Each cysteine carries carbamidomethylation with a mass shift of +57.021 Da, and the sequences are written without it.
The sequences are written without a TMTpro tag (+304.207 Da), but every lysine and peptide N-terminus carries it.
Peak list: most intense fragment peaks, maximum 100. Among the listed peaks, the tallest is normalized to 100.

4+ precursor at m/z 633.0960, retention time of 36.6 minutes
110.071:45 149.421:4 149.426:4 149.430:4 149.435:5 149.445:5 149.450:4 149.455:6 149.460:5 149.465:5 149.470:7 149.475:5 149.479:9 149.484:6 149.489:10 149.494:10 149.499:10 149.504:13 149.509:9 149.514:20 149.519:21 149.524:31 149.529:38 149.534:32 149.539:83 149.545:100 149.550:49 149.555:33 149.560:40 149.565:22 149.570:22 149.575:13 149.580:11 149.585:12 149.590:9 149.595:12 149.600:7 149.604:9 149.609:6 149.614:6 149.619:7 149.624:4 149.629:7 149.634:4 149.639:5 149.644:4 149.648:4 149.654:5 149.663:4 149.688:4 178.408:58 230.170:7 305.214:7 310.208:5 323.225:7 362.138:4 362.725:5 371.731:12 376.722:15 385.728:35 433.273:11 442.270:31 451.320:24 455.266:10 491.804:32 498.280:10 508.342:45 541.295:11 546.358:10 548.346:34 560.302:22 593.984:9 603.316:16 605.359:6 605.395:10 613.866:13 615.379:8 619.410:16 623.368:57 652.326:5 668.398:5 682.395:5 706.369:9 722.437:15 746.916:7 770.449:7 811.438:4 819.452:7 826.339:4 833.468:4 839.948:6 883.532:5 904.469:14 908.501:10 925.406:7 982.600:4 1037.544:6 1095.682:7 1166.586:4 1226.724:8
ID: QISHLVIMHEEGEVDGK
Posterior probability: 99%
Could also be: n/a
Modified residues: only the fixed ones
Elemental formula: C98[13C]14H183N25[15N]4O34S
Share of listed intensity explained: 39%
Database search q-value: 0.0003
From protein: Vinculin (VCL, P18206)
Protein positions: 19-35
Neutral mass: 2528.355 Da
Order taken from the database: S3-H4
Ions assigned:
- 110.071: Imm-H
- 305.214: tag ion
- 376.722: b4-H2O²⁺
- 385.728: b4²⁺
- 433.273: b1
- 442.270: b5²⁺
- 451.320: y1
- 455.266: b9³⁺
- 491.804: b6²⁺
- 498.280: b10³⁺
- 508.342: y2
- 541.295: b11³⁺
- 546.358: b2
- 548.346: b7²⁺
- 560.302: b12³⁺
- 603.316: b13³⁺
- 605.359: y3-H2O
- 605.395: a3
- 613.866: b8²⁺
- 615.379: b3-H2O
- 623.368: y3
- 652.326: y9²⁺
- 682.395: b9²⁺
- 722.437: y4
- 746.916: b10²⁺
- 770.449: b4
- 811.438: b11²⁺
- 833.468: y5-H2O
- 839.948: b12²⁺
- 883.532: b5
- 904.469: b13²⁺
- 908.501: y6
- 982.600: b6
- 1037.544: y7
- 1095.682: b7
- 1166.586: y8
- 1226.724: b8

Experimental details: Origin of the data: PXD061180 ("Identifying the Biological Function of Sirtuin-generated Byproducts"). Organism: Homo sapiens. The study asks whether O-acetyl-ADP-ribose, a byproduct of sirtuin deacetylation, and related metabolites bind proteins. HCT116 cell lysates were treated with water or each metabolite, heated over a temperature gradient, and the soluble proteome was quantified in one TMTpro multiplex using a proteome integral solubility (PISA) assay. The runs are basic reversed-phase fractions of that single multiplex. Peptides were generated by digestion with trypsin. Data were collected with HCD fragmentation on Orbitrap Fusion Lumos.